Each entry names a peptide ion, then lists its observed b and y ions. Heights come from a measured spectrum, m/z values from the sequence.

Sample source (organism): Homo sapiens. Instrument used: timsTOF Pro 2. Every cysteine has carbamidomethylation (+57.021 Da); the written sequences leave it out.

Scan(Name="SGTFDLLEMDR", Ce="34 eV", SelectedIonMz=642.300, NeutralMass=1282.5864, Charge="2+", masses=[246.108,290.146,393.177,421.186,508.204,550.229,621.288,663.313,734.372,776.397,891.424,1038.492,1196.562], heights=[13,16,13,14,18,100,17,41,7,38,34,7,8], label=["b3","y2","b4","y3","b5","y4","b6","y5","b7","y6","y7","y8","y10"])

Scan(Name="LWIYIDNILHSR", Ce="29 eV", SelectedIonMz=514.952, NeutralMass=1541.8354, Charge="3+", masses=[262.151,300.171,399.210,413.255,427.728,484.270,512.294,565.801,622.343,625.378,689.402,739.421,804.429,854.448,967.532,1130.595,1243.679], heights=[58,100,36,37,26,55,22,33,42,20,33,17,31,22,9,29,9], label=["y2","b2","y3","b3","y7 2+","y8 2+","y4","y9 2+","y10 2+","y5","b5","y6","b6","y7","y8","y9","y10"])

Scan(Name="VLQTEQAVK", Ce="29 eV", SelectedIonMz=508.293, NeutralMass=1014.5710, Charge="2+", masses=[246.181,317.218,341.218,442.266,445.277,571.309,574.320,675.367,699.367,770.404,803.426,916.510], heights=[20,28,27,10,26,10,52,100,2,11,93,25], label=["y2","y3","b3","b4","y4","b5","y5","y6","b6","b7","y7","y8"])

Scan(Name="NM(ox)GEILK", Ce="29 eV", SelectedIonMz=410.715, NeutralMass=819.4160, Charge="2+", masses=[260.197,262.086,319.107,373.281,448.150,502.324,559.345,706.380], heights=[71,23,28,63,56,100,73,99], label=["y2","b2","b3","y3","b4","y4","y5","y6"])

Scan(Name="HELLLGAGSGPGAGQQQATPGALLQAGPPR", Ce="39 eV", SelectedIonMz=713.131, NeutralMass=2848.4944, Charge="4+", masses=[332.195,369.224,380.193,396.224,426.246,493.277,497.283,538.814,606.361,625.342,663.382,734.420,738.426,791.441,851.510,878.473,922.547,935.495,979.568,1076.621,1177.669], heights=[98,53,12,77,23,49,13,100,50,34,28,59,15,23,14,12,29,13,60,36,13], label=["b6 2+","y3","b3","b8 2+","y4","b4","y5","y11 2+","b5","y6","b6","b7","y7","b8","y8","b9","y9","b10","y10","y11","y12"])

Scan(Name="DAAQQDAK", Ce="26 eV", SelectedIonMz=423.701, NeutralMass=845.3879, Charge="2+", masses=[218.150,333.177,461.235,589.294,660.331], heights=[54,39,28,100,38], label=["y2","y3","y4","y5","y6"])

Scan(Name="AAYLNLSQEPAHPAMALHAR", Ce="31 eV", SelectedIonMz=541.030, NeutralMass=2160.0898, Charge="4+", masses=[306.145,383.215,419.229,433.737,496.299,502.266,533.272,567.336,586.311,650.833,698.377,714.862,732.367,758.378,769.414,814.920,866.466,871.941,928.483,1003.525,1171.615], heights=[28,36,13,47,5,34,21,57,71,100,28,23,25,58,26,45,66,21,5,12,5], label=["b3","y3","b4","y8 2+","y4","y9 2+","b5","y5","y11 2+","y12 2+","y6","y13 2+","b14 2+","y14 2+","y7","y15 2+","y8","y16 2+","y17 2+","y9","y11"])

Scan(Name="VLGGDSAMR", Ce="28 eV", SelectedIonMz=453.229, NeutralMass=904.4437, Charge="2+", masses=[377.197,442.230,464.229,529.262,579.255,636.277,693.298,731.339,806.383], heights=[14,15,31,7,7,23,100,23,40], label=["y3","b5","y4","b6","y5","y6","y7","b8","y8"])

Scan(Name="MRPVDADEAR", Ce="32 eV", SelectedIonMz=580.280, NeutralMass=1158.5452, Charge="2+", masses=[246.156,288.149,375.199,484.270,490.226,561.263,599.297,670.334,676.290,775.358,785.361,872.411,914.404], heights=[45,60,63,28,53,88,11,11,41,53,38,100,24], label=["y2","b2","y3","b4","y4","y5","b5","b6","y6","y7","b7","y8","b8"])

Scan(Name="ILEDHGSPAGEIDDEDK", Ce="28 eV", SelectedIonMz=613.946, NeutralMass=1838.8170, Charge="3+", masses=[262.140,333.166,367.664,376.682,391.182,425.209,460.696,460.727,489.238,506.209,544.741,553.759,608.304,610.301,621.236,665.325,685.297,734.320,742.810,752.357,807.332,863.363,863.874,920.384,920.447,977.469,991.421,1088.474,1106.511], heights=[46,43,41,38,40,26,52,17,38,55,100,27,48,38,98,36,28,51,8,59,95,32,43,23,9,33,36,8,11], label=["y2","b6 2+","y6 2+","b7 2+","y3","b8 2+","y8 2+","b9 2+","b10 2+","y4","y10 2+","b11 2+","b5","b12 2+","y5","b6","y13 2+","y6","y14 2+","b7","y15 2+","y7","y16 2+","y8","b9","b10","y9","y10","b11"])

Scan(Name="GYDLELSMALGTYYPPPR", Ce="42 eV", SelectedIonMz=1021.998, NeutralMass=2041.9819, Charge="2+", masses=[272.172,336.119,369.224,449.203,466.277,578.246,629.341,691.330,778.362,792.404,893.452,909.402,950.473,980.439,1063.557,1093.523,1134.594], heights=[89,44,34,67,98,100,71,59,64,30,48,45,46,46,29,40,69], label=["y2","b3","y3","b4","y4","b5","y5","b6","b7","y6","y7","b8","y8","b9","y9","b10","y10"])